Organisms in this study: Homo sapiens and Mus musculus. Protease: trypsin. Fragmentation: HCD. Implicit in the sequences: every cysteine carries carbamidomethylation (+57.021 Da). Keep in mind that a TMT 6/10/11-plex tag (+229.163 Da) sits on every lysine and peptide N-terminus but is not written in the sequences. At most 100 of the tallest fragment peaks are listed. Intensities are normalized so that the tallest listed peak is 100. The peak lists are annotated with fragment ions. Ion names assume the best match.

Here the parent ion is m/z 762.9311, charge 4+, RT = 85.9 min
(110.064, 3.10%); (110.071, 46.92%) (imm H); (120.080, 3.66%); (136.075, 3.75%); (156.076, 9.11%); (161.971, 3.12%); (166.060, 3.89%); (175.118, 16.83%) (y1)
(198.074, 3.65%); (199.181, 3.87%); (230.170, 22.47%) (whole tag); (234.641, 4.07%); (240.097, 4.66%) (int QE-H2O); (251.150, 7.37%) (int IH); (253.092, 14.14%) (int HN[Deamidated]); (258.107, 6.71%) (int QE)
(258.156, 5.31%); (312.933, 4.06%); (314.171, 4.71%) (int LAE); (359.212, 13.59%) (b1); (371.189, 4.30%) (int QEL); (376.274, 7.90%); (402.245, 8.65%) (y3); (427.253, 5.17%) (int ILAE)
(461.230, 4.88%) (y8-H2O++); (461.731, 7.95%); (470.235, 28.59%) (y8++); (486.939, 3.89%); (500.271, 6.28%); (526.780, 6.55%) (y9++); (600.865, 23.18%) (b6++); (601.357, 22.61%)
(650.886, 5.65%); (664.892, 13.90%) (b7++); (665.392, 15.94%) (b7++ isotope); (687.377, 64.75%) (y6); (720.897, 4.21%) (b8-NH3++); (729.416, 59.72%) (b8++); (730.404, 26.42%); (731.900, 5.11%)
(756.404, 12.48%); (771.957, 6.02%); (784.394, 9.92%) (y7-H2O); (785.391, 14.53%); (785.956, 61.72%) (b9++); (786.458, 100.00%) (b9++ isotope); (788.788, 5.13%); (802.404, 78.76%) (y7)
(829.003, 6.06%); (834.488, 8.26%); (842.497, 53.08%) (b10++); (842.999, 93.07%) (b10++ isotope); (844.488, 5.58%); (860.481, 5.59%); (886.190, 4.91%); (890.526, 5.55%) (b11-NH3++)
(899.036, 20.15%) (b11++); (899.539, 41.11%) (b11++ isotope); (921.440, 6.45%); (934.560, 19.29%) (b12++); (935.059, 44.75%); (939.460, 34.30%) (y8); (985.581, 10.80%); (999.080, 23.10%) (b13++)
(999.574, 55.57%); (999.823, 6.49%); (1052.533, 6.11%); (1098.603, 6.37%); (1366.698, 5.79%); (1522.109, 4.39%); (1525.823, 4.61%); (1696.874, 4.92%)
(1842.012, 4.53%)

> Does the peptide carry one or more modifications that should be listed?
Yes (deamidation on N16).

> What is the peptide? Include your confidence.
* EIEELKQELILAEIHN[Deamidated]GVEQVR	99%

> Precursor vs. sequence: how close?
+1.5 ppm, based on a calculated m/z of 762.9300.

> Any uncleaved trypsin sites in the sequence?
n = 1; after K6.

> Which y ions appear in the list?
y1, y3, y6, y7, y8 and y9.